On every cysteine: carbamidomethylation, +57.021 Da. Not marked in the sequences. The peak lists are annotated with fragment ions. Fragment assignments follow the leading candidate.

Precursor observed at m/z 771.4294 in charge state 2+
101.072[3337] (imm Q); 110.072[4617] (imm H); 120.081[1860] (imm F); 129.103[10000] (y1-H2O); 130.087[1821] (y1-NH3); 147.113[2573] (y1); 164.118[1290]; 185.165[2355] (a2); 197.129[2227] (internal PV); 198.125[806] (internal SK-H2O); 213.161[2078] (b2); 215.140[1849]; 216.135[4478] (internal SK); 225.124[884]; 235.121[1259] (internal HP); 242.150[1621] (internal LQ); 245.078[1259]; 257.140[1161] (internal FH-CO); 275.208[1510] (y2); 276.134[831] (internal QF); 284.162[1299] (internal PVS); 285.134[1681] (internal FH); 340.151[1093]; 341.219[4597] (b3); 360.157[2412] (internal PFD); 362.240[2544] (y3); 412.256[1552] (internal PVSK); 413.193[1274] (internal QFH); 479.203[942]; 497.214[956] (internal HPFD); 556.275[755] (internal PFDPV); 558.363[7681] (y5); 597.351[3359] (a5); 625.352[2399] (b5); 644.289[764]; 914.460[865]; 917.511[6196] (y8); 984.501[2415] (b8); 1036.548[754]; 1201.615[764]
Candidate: VLQFHPFDPVSKK - very strong
Intensity explained: 89%; Bond coverage: 7 of 12; Order not fixed by the main ion series: V1-L2, F4-H5, P6-D8, P9-V10

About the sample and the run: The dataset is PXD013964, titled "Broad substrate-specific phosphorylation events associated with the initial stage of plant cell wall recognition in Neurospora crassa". Sample organism: Neurospora crassa. Sample conditions: strain: FGSC 2489; genotype: wild type; medium: Vogel's salts, pre-grown on 2% sucrose; treatment: D-xylose; dose: 2 mM; time: 2 minute. Proteins were digested with trypsin. Which instrument? Q Exactive.